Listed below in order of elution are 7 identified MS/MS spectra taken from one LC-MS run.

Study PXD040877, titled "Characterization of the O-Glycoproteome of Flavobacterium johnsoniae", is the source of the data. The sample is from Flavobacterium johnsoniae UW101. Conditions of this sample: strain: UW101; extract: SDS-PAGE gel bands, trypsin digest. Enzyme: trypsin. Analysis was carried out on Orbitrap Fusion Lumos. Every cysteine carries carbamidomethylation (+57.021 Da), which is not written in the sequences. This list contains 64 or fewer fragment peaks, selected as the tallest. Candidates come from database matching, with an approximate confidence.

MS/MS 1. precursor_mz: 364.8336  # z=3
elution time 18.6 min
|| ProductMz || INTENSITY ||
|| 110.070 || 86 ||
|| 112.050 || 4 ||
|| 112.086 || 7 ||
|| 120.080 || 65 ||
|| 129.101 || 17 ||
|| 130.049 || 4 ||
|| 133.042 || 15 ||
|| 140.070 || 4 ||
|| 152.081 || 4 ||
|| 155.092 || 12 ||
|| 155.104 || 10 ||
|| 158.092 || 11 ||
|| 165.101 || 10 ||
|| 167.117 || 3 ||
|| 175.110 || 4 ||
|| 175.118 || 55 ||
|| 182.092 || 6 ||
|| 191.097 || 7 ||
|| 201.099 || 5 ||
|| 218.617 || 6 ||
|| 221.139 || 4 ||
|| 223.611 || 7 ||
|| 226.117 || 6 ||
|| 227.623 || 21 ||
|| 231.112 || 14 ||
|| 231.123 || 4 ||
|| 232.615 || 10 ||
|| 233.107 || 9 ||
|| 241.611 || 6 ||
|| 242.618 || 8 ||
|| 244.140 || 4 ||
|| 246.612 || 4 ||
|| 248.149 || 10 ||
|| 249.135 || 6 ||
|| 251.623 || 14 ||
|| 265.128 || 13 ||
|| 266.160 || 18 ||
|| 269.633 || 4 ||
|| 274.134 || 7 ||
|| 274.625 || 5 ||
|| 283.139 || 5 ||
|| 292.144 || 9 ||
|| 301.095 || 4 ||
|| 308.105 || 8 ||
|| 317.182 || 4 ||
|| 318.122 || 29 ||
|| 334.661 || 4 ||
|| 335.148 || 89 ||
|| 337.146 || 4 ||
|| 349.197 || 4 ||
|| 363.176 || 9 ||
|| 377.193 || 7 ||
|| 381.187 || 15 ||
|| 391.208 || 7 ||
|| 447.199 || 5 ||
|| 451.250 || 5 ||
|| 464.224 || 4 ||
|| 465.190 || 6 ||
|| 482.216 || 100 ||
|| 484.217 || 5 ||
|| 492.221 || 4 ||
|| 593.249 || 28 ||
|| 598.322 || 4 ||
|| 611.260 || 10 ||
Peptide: HKDTEFCR - very high, 99%
Modified residues: only the fixed ones
Error: -2.6 ppm
Intensity explained: 69%
Species: Flavobacterium johnsoniae
Order taken from the database: H1-K2
Annotation: y1 175.118, y2 335.148, y3 482.216, y3++ 241.611, y4 611.260, b2 266.160, b3 381.187, b3++ 191.097, y1-NH3 158.092, y2-NH3 318.122, y3-NH3 465.190, y4-H2O 593.249, b2-H2O 248.149, b2-NH3 249.135, b3-H2O 363.176, b3-H2O++ 182.092, b4-H2O 464.224, b4-H2O++ 232.615, b4-NH3++ 233.107, internal-FC 308.105, imm(H) 110.070, imm(R-NH3) 112.086, imm(F) 120.080, imm(C(cam)) 133.042

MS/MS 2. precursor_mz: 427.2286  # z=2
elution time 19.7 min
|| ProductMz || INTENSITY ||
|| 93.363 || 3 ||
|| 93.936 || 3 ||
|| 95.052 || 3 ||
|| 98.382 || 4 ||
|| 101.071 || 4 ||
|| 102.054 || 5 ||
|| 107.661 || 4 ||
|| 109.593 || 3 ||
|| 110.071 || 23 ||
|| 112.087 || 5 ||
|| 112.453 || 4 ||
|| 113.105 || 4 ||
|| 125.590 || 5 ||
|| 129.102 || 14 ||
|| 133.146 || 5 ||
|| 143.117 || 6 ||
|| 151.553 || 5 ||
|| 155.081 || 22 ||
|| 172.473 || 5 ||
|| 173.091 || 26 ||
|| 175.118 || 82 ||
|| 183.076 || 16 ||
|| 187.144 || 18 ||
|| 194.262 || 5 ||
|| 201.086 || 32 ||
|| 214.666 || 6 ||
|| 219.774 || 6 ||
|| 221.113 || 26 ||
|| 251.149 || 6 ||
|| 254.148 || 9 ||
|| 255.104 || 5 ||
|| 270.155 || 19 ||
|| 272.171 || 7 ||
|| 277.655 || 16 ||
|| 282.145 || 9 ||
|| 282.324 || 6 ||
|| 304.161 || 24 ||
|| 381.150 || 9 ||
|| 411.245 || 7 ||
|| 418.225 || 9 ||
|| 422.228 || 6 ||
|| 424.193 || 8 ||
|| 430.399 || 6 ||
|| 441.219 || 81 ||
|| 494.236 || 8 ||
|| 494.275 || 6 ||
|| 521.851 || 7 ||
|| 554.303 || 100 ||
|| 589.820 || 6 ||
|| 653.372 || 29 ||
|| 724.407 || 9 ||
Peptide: EAVLHER - very high, 99%
Modified residues: none
Error: -3.2 ppm
Intensity explained: 65%
Species: Flavobacterium johnsoniae
Order taken from the database: none
Annotation: y1 175.118, y2 304.161, y3 441.219, y4 554.303, y4++ 277.655, y5 653.372, y6 724.407, b2 201.086, y3-NH3 424.193, b2-H2O 183.076, b3-H2O 282.145, a1 102.054, a2 173.091, prec-H2O++ 418.225, internal-LH 251.149, imm(H) 110.071, imm(R-NH3) 112.087

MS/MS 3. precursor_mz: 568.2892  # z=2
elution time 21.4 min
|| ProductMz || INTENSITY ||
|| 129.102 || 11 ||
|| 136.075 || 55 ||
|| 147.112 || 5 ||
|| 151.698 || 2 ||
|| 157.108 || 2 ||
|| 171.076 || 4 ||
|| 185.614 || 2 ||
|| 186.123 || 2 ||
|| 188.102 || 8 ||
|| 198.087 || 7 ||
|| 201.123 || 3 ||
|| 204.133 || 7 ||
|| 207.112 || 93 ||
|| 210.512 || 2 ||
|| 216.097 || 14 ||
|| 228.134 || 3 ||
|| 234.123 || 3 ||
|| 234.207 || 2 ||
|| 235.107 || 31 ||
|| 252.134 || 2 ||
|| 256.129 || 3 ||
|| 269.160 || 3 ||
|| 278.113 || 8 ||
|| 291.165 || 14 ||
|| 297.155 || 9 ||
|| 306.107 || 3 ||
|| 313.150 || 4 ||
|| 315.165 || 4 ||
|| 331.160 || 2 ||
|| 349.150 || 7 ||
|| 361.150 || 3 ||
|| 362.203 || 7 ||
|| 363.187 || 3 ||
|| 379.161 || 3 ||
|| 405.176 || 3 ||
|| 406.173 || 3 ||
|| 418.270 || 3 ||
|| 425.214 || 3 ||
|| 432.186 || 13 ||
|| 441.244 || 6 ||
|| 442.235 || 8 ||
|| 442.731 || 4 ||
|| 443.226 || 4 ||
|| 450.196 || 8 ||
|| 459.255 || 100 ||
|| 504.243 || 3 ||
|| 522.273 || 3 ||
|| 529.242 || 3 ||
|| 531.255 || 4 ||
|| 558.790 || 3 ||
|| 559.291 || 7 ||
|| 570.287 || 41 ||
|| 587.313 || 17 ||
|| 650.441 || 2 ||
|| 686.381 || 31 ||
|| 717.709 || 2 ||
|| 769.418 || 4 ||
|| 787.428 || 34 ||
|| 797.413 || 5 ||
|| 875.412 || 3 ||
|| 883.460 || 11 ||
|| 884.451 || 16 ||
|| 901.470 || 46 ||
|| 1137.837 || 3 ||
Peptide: AYNTVQPASGK - very high, 99%
Modified residues: none
Error: -2.7 ppm
Intensity explained: 88%
Species: Flavobacterium johnsoniae
Order taken from the database: A1-Y2
Annotation: y1 147.112, y2 204.133, y3 291.165, y4 362.203, y5 459.255, y6 587.313, y7 686.381, y8 787.428, y9 901.470, b2 235.107, b3 349.150, b4 450.196, y1-H2O 129.102, y2-H2O 186.123, y5-H2O 441.244, y6-NH3 570.287, y8-H2O 769.418, y9-H2O 883.460, y9-NH3 884.451, b4-H2O 432.186, b5-H2O 531.255, a2 207.112, internal-NT-CO 188.102, internal-NT-H2O 198.087, internal-TV 201.123, internal-NT 216.097, internal-VQ 228.134, internal-PAS 256.129, internal-YN 278.113, internal-QPA 297.155, internal-PASG 313.150, internal-NTV 315.165, internal-YNT-H2O 361.150, internal-YNT 379.161, internal-NTVQ 443.226, imm(Y) 136.075

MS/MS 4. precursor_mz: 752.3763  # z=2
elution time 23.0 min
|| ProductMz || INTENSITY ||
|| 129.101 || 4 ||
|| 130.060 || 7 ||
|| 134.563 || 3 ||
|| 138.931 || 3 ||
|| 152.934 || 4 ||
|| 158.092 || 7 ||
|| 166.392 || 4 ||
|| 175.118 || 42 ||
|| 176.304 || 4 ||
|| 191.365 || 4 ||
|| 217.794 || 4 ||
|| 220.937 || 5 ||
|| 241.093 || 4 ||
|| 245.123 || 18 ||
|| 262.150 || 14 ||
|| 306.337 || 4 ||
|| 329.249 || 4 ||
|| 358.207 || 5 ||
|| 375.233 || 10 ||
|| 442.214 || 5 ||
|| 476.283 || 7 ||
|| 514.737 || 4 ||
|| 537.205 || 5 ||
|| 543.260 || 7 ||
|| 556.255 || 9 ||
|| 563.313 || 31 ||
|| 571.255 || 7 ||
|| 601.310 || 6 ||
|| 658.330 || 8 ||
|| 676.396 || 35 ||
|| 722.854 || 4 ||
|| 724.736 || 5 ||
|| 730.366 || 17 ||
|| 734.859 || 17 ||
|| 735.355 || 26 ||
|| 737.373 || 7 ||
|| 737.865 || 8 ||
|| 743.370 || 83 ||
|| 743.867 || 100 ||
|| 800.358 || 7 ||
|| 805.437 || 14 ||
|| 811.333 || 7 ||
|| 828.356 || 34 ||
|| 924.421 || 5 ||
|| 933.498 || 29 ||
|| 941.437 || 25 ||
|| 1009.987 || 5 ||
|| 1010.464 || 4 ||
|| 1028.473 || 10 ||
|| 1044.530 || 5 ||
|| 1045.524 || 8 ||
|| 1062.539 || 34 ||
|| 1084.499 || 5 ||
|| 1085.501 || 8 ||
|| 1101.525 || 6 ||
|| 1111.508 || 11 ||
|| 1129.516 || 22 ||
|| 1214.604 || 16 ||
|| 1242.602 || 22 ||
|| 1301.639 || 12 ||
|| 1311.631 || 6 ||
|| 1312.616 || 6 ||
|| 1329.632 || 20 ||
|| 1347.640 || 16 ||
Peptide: GGGNREQEISTISR - very high, 99%
Modified residues: none
Error: -3.8 ppm
Intensity explained: 79%
Species: Flavobacterium johnsoniae
Order taken from the database: G1-R5
Annotation: y1 175.118, y2 262.150, y3 375.233, y4 476.283, y5 563.313, y6 676.396, y7 805.437, y8 933.498, y9 1062.539, b5 442.214, b6 571.255, b8 828.356, b9 941.437, b10 1028.473, b10++ 514.737, b11 1129.516, b12 1242.602, b13 1329.632, y1-NH3 158.092, y2-NH3 245.123, y3-NH3 358.207, y9-H2O 1044.530, y10-NH3++ 601.310, y11-NH3++ 658.330, b8-NH3 811.333, b9-NH3 924.421, b10-H2O 1010.464, b11-H2O 1111.508, b11-H2O++ 556.255, b13-H2O 1311.631, b13-NH3 1312.616, a6 543.260, a8 800.358, a11 1101.525, a12 1214.604, a13 1301.639, prec-H2O++ 743.370, prec-NH3++ 743.867

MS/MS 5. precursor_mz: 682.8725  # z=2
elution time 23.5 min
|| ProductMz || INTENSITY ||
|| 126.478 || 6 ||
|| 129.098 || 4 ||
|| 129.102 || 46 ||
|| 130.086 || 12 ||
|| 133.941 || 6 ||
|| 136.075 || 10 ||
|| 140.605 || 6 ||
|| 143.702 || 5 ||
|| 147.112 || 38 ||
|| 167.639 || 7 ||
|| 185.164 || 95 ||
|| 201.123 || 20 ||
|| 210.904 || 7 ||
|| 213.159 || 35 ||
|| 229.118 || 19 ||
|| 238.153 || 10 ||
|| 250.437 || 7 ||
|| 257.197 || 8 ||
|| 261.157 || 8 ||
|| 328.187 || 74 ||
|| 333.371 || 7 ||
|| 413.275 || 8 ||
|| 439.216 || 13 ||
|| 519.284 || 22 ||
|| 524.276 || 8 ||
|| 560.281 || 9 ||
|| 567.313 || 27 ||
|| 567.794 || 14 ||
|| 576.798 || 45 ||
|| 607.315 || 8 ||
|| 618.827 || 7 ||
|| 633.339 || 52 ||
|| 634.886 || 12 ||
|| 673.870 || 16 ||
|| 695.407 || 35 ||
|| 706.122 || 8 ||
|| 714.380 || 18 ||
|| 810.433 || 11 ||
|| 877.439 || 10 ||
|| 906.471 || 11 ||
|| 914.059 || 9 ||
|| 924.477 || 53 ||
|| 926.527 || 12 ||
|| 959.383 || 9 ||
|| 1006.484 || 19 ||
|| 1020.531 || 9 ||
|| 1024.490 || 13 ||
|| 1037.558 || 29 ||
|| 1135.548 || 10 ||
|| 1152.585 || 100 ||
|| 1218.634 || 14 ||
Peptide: VLDINDKKYEK - very high, 99%
Modified residues: none
Error: -3.1 ppm
Intensity explained: 79%
Species: Flavobacterium johnsoniae
Order taken from the database: Y9-E10
Annotation: y1 147.112, y3 439.216, y4 567.313, y5 695.407, y6 810.433, y7 924.477, y8 1037.558, y8++ 519.284, y9 1152.585, y9++ 576.798, y10++ 633.339, b2 213.159, b3 328.187, b8 926.527, b10 1218.634, y1-H2O 129.102, y1-NH3 130.086, y7-H2O 906.471, y8-NH3 1020.531, y9-H2O++ 567.794, a2 185.164, prec-H2O++ 673.870, internal-LD-CO 201.123, internal-LD 229.118, internal-KK 257.197, imm(Y) 136.075

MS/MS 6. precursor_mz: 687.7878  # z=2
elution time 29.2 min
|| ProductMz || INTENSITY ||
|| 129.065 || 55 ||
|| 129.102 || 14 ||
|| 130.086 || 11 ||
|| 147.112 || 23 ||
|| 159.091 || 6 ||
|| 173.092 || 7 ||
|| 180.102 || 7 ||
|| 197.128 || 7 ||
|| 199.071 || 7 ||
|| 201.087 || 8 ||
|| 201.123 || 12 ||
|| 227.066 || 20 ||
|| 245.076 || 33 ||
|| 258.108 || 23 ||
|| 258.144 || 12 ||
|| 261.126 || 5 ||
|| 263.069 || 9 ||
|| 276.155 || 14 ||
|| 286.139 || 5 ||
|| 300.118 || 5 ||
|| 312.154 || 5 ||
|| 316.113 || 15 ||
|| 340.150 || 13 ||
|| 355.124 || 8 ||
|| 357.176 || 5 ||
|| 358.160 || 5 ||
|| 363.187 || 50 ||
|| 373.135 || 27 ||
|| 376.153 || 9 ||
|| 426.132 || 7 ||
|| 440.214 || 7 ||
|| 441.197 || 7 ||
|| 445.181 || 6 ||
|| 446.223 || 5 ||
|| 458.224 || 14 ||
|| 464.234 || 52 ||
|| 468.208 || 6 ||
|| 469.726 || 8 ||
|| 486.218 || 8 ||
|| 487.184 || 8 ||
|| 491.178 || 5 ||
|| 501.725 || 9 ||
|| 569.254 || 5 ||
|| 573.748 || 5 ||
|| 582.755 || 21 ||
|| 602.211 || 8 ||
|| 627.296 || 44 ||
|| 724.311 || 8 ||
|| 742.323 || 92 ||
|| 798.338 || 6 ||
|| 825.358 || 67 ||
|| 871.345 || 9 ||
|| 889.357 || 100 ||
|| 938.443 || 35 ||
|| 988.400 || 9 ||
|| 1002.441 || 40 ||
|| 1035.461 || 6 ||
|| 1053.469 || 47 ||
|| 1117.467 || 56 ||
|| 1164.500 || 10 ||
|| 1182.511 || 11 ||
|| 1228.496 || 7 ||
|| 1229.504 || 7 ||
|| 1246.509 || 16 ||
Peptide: GAEDLM[Oxidation]DYTSEK - very high, 99%
Modified residues: oxidation on M6
Error: -3.4 ppm
Intensity explained: 88%
Species: Flavobacterium johnsoniae
Order taken from the database: G1-A2
Annotation: y1 147.112, y2 276.155, y3 363.187, y4 464.234, y5 627.296, y6 742.323, y7 889.357, y7++ 445.181, y8 1002.441, y8++ 501.725, y9 1117.467, y10 1246.509, b2 129.065, b3 258.108, b4 373.135, b5 486.218, y1-H2O 129.102, y1-NH3 130.086, y2-H2O 258.144, y4-H2O 446.223, y6-H2O 724.311, y7-CH4SO 825.358, y7-H2O 871.345, y8-CH4SO 938.443, y8-CH4SO++ 469.726, y9-CH4SO 1053.469, y10-CH4SO 1182.511, y10-H2O 1228.496, b4-H2O 355.124, b5-H2O 468.208, b6-CH4SO 569.254, a5 458.224, internal-AE-CO 173.092, internal-AE 201.087, internal-ED-H2O 227.066, internal-ED 245.076, internal-LM[Oxidation] 261.126, internal-M[Oxidation]D 263.069, internal-AED 316.113, internal-EDL-H2O 340.150, internal-EDL 358.160, internal-DLM[Oxidation] 376.153, internal-M[Oxidation]DY 426.132, internal-DLM[Oxidation]D 491.178, y10-H2O M+1 1229.504

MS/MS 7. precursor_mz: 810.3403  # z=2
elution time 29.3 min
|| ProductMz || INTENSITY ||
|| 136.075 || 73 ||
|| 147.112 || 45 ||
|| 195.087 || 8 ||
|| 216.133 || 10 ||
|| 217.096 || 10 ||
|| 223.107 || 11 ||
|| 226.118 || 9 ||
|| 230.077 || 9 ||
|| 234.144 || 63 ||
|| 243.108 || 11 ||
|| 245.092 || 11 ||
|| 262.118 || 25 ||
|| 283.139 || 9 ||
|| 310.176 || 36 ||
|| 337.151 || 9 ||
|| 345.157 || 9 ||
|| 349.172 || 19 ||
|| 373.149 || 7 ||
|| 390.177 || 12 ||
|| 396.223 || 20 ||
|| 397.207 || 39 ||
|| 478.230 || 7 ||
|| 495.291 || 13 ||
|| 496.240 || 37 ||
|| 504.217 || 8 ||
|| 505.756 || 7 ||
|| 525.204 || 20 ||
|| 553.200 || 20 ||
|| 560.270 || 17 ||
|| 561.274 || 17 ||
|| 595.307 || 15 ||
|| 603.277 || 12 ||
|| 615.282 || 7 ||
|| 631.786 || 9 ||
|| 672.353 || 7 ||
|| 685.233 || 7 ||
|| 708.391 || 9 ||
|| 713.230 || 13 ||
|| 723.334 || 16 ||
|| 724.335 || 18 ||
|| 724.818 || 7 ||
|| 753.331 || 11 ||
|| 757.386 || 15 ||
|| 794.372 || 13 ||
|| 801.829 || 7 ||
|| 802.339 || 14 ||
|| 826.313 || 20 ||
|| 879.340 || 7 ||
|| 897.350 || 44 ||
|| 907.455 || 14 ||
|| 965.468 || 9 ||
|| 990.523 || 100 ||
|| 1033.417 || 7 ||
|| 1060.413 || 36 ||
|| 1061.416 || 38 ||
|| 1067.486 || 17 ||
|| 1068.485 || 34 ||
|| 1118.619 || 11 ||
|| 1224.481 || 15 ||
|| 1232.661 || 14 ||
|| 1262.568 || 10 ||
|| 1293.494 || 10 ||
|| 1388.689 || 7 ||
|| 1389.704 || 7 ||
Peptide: DGGEGHCLAYYSYK - very high, 99%
Modified residues: only the fixed ones
Error: -3.8 ppm
Intensity explained: 43%
Species: Flavobacterium johnsoniae
Order taken from the database: D1-G3, E4-H6
Annotation: y1 147.112, y2 310.176, y3 397.207, y4 560.270, y5 723.334, y6 794.372, y7 907.455, y8 1067.486, b3 230.077, b6 553.200, b7 713.230, b8 826.313, b9 897.350, b10 1060.413, b9-H2O 879.340, a6 525.204, a7 685.233, prec-NH3++ 801.829, internal-CLA 345.157, imm(Y) 136.075, b10 M+1 1061.416